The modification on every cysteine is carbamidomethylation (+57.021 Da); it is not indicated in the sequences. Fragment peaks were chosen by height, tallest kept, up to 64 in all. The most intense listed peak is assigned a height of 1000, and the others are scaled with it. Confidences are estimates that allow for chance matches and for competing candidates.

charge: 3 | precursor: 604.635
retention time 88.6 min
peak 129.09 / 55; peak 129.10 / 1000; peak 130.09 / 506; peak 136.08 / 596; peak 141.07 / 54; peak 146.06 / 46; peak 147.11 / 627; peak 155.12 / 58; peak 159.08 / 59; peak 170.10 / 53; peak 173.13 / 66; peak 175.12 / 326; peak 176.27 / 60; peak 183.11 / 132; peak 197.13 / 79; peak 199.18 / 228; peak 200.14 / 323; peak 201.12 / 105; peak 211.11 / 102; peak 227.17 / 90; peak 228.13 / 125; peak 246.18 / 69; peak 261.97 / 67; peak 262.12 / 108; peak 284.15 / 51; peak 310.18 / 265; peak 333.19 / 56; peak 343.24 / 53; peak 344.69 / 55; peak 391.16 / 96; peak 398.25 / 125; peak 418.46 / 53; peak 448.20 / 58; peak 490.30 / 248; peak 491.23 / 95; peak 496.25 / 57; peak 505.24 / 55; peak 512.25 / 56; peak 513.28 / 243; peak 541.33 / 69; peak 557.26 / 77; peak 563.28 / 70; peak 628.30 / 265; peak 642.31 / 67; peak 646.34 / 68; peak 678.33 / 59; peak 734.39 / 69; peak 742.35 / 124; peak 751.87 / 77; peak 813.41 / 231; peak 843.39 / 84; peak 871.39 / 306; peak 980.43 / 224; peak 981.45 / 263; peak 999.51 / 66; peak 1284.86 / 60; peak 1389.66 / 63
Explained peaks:
- 147.11: y1
- 310.18: y2
- 813.41: y6
- 398.25: b3
- 513.28: b4
- 628.30: b5
- 742.35: b6
- 871.39: b7
- 557.26: b9++
- 751.87: b12++
- 129.10: y1-H2O
- 130.09: y1-NH3
- 496.25: b4-NH3
- 843.39: a7
- 262.12: NF internal
- 391.16: NFE internal
- 136.08: imm Y
Interpretation: RIQDDNEKNFELYK
Assignment confidence: secure, 99%
PTMs: none | Chemical formula: C79H122N22O27 | Calculated monoisotopic mass: 1810.8850 Da | Matched intensity: 55% | Bonds covered: 9 of 13 | Neutral mass: 1810.883 Da | Residues whose order the peaks leave open: R1-Q3, F10-L12

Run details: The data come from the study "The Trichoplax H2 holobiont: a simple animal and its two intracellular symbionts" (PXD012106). Organism of origin: Trichoplax sp. H2. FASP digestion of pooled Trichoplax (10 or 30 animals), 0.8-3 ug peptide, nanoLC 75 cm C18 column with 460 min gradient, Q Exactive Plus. Recorded for this sample: material: whole animals. Digestion of the proteins employed trypsin. The technique used to fragment the peptides was HCD.